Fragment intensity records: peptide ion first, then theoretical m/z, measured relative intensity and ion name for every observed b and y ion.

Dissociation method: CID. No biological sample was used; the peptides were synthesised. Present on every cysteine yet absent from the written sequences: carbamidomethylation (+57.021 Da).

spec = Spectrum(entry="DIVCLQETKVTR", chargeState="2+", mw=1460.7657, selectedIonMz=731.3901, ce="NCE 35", peak_list=[(229.118, 80, "b2"), (276.167, 80, "y2"), (328.187, 70, "b3"), (375.235, 140, "y3"), (488.217, 170, "b4"), (503.330, 130, "y4"), (567.800, 550, "y9²⁺"), (601.301, 60, "b5"), (604.378, 370, "y5"), (617.335, 1000, "y10²⁺"), (644.334, 10, "b11²⁺"), (673.877, 400, "y11²⁺"), (733.420, 20, "y6"), (858.403, 70, "b7"), (861.479, 570, "y7"), (959.450, 50, "b8"), (974.563, 410, "y8"), (1087.545, 10, "b9"), (1134.594, 470, "y9"), (1186.614, 80, "b10"), (1233.662, 100, "y10"), (1287.661, 30, "b11")])

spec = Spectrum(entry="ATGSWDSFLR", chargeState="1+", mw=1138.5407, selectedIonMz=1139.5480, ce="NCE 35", peak_list=[(435.271, 30, "y3"), (522.303, 1000, "y4"), (618.252, 20, "b6"), (637.330, 40, "y5"), (823.410, 40, "y6"), (852.352, 20, "b8"), (910.442, 30, "y7"), (965.436, 10, "b9"), (967.463, 130, "y8"), (1068.511, 20, "y9")])

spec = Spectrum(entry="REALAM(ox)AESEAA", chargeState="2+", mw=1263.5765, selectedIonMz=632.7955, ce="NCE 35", peak_list=[(286.151, 10, "b2"), (357.188, 20, "b3"), (377.167, 20, "y4"), (444.716, 40, "b8²⁺"), (470.272, 60, "b4"), (488.232, 70, "b9²⁺"), (506.209, 30, "y5"), (541.309, 60, "b5"), (552.753, 410, "b10²⁺"), (577.246, 50, "y6"), (588.272, 1000, "b11²⁺"), (688.345, 90, "b6"), (724.282, 20, "y7"), (759.382, 50, "b7"), (795.319, 20, "y8"), (888.424, 190, "b8"), (908.403, 10, "y9"), (975.456, 50, "b9"), (1104.499, 100, "b10")])

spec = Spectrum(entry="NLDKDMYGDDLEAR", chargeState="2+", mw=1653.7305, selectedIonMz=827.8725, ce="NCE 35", peak_list=[(246.156, 90, "y2"), (343.161, 50, "b3"), (375.199, 50, "y3"), (471.256, 40, "b4"), (488.283, 300, "y4"), (584.235, 10, "b10²⁺"), (586.283, 220, "b5"), (603.310, 410, "y5"), (656.796, 590, "y11²⁺"), (705.298, 60, "b12²⁺"), (714.309, 570, "y12²⁺"), (717.324, 180, "b6"), (718.337, 160, "y6"), (770.851, 150, "y13²⁺"), (775.358, 910, "y7"), (880.387, 180, "b7"), (937.408, 30, "b8"), (938.421, 760, "y8"), (1052.435, 200, "b9"), (1069.462, 700, "y9"), (1167.462, 230, "b10"), (1184.489, 1000, "y10"), (1280.546, 30, "b11"), (1312.584, 150, "y11"), (1409.589, 150, "b12"), (1427.611, 190, "y12"), (1480.626, 40, "b13")])

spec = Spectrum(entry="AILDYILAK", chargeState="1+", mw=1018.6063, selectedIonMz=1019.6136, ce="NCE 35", peak_list=[(298.213, 20, "b3"), (331.234, 130, "y3"), (413.239, 110, "b4"), (444.318, 130, "y4"), (576.303, 840, "b5"), (607.381, 460, "y5"), (689.387, 1000, "b6"), (722.408, 130, "y6"), (802.471, 330, "b7"), (835.492, 160, "y7"), (873.508, 230, "b8")])

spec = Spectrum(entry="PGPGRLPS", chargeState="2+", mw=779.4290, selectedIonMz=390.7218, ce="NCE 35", peak_list=[(155.081, 150, "b2"), (203.103, 70, "y2"), (289.674, 30, "b6²⁺"), (313.685, 1000, "y6²⁺"), (316.187, 20, "y3"), (338.200, 230, "b7²⁺"), (342.195, 120, "y7²⁺"), (465.257, 30, "b5"), (472.288, 10, "y4"), (529.309, 70, "y5"), (578.341, 70, "b6"), (626.362, 450, "y6"), (675.394, 70, "b7"), (683.383, 300, "y7")])

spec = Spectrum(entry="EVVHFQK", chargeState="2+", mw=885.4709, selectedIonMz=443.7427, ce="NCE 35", peak_list=[(147.113, 100, "y1"), (229.118, 290, "b2"), (275.171, 80, "y2"), (280.153, 400, "y4²⁺"), (328.187, 50, "b3"), (329.687, 530, "y5²⁺"), (379.221, 150, "y6²⁺"), (422.240, 500, "y3"), (465.246, 100, "b4"), (559.299, 710, "y4"), (612.314, 100, "b5"), (658.367, 1000, "y5"), (740.373, 290, "b6"), (757.436, 20, "y6")])

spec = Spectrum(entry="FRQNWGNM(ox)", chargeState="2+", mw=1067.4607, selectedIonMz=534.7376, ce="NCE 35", peak_list=[(166.053, 165, "y1"), (273.643, 24, "b4²⁺"), (280.096, 188, "y2"), (304.177, 188, "b2"), (337.118, 447, "y3"), (366.682, 12, "b5²⁺"), (395.193, 71, "b6²⁺"), (432.235, 259, "b3"), (452.215, 129, "b7²⁺"), (461.203, 247, "y7²⁺"), (523.197, 482, "y4"), (546.278, 376, "b4"), (637.240, 71, "y5"), (732.358, 1000, "b5"), (765.298, 177, "y6"), (789.379, 318, "b6"), (903.422, 447, "b7"), (921.400, 47, "y7")])

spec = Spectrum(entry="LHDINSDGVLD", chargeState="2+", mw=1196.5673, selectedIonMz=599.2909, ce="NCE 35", peak_list=[(247.129, 270, "y2"), (251.150, 10, "b2"), (340.672, 10, "b6²⁺"), (403.219, 20, "y4"), (426.696, 10, "b8²⁺"), (476.230, 250, "b9²⁺"), (479.261, 50, "b4"), (518.246, 30, "y5"), (532.772, 950, "b10²⁺"), (542.749, 30, "y10²⁺"), (593.304, 30, "b5"), (680.336, 40, "b6"), (719.321, 30, "y7"), (795.363, 60, "b7"), (852.385, 60, "b8"), (951.453, 1000, "b9"), (1064.537, 20, "b10")])

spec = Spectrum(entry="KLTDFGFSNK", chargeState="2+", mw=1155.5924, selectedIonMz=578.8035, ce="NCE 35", peak_list=[(242.186, 110, "b2"), (261.156, 40, "y2"), (343.234, 40, "b3"), (348.188, 130, "y3"), (458.261, 650, "b4"), (495.256, 60, "y4"), (505.751, 30, "b9²⁺"), (514.756, 20, "y9²⁺"), (552.278, 240, "y5"), (605.329, 80, "b5"), (662.351, 70, "b6"), (699.346, 940, "y6"), (809.419, 170, "b7"), (814.373, 260, "y7"), (896.451, 80, "b8"), (915.421, 1000, "y8"), (1010.494, 160, "b9"), (1028.505, 760, "y9")])

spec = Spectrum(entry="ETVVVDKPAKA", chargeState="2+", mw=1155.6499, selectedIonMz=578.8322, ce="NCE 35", peak_list=[(218.150, 26, "y2"), (231.098, 105, "b2"), (330.166, 158, "b3"), (364.719, 79, "y7²⁺"), (386.240, 263, "y4"), (414.253, 211, "y8²⁺"), (429.234, 184, "b4"), (434.742, 53, "b8²⁺"), (463.787, 421, "y9²⁺"), (470.261, 53, "b9²⁺"), (514.335, 816, "y5"), (528.303, 184, "b5"), (534.308, 342, "b10²⁺"), (629.362, 553, "y6"), (643.330, 184, "b6"), (728.430, 1000, "y7"), (771.425, 53, "b7"), (827.499, 658, "y8"), (926.567, 158, "y9"), (939.515, 79, "b9")])

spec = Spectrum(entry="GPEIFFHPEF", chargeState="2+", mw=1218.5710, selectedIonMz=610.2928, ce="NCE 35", peak_list=[(284.124, 300, "b3"), (295.129, 10, "y2"), (392.182, 340, "y3"), (397.208, 270, "b4"), (463.232, 120, "b8²⁺"), (527.753, 740, "b9²⁺"), (529.241, 260, "y4"), (533.256, 40, "y8²⁺"), (544.277, 350, "b5"), (581.782, 100, "y9²⁺"), (676.309, 550, "y5"), (691.345, 240, "b6"), (823.377, 1000, "y6"), (828.404, 300, "b7"), (925.457, 70, "b8"), (936.461, 260, "y7"), (1054.499, 130, "b9"), (1065.504, 90, "y8")])

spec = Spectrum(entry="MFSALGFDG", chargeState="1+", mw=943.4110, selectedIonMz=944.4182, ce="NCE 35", peak_list=[(338.135, 40, "y3"), (366.148, 20, "b3"), (395.156, 20, "y4"), (437.185, 30, "b4"), (508.240, 240, "y5"), (550.269, 340, "b5"), (579.277, 160, "y6"), (607.291, 230, "b6"), (666.309, 190, "y7"), (754.359, 910, "b7"), (813.378, 70, "y8"), (869.386, 1000, "b8")])